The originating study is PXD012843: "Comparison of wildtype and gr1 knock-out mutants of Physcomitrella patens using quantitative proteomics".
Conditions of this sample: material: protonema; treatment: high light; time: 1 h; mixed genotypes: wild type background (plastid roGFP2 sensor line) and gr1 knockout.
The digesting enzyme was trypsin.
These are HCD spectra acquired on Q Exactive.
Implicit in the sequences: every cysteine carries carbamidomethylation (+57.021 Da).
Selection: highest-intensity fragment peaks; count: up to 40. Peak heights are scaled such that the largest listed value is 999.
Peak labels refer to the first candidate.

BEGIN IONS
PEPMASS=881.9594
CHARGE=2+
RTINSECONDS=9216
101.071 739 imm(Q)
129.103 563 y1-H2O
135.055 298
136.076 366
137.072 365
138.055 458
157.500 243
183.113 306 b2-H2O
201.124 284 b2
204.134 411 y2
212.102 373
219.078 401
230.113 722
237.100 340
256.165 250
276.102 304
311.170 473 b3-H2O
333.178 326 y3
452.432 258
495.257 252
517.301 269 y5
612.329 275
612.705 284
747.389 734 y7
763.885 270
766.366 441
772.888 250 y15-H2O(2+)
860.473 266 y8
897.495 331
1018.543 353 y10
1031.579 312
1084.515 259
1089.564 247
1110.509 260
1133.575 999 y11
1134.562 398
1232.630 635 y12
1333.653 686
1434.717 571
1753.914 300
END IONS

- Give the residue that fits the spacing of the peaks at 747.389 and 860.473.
  The residue matching the gap of 113.084 is leucine or isoleucine (L/I), residue mass 113.084.

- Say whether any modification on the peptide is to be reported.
  No, none.

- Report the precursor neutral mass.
  Mass (neutral) 1761.904 Da, computed as (m/z − 1.00728) × 2.

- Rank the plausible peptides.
  VTQTTVDSAITEALEGK
Confidence: near certain

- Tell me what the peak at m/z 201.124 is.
  m/z 201.124 is labelled b2, which refers to the first 2 residues (VT), charge 1+.

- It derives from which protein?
  Peptidase S49 domain-containing protein (LOC112280451, A0A2K1KUG2), residues 108 to 124.

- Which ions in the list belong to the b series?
  b2.